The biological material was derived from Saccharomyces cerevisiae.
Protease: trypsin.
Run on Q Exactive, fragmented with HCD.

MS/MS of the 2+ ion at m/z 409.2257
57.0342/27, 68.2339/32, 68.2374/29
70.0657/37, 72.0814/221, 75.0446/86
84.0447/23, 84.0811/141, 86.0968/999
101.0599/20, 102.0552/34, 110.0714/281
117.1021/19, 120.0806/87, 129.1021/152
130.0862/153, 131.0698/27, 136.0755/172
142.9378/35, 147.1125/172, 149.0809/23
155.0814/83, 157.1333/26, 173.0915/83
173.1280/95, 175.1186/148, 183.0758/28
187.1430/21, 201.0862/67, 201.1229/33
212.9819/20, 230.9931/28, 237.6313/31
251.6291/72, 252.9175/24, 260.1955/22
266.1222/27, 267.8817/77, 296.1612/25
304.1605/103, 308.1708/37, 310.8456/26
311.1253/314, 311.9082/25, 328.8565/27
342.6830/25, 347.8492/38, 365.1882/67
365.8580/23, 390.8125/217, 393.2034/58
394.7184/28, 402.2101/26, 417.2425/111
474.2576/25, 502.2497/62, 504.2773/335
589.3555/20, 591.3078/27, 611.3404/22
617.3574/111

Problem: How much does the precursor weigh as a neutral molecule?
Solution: 816.437 Da, from (m/z − 1.00728) × 2.

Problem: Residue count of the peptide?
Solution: Peptide length = 7 residues.

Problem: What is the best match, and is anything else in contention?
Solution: EALSLER 0.99

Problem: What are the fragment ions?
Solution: 86.0968 [imm L/I], 504.2773 [y4], 175.1186 [y1], 417.2425 [y3], 617.3574 [y5], 304.1605 [y2], 173.0915 [a2], 201.0862 [b2], 102.0552 [a1], 183.0758 [b2-H2O], 296.1612 [b3-H2O], 84.0447 [imm E-H2O]

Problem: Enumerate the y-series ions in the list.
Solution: y1, y2, y3, y4 and y5.

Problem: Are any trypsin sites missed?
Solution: Zero missed sites.

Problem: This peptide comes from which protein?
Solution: Probable ATP-dependent RNA helicase DHR1 (ECM16, Q04217), residues 146 to 152.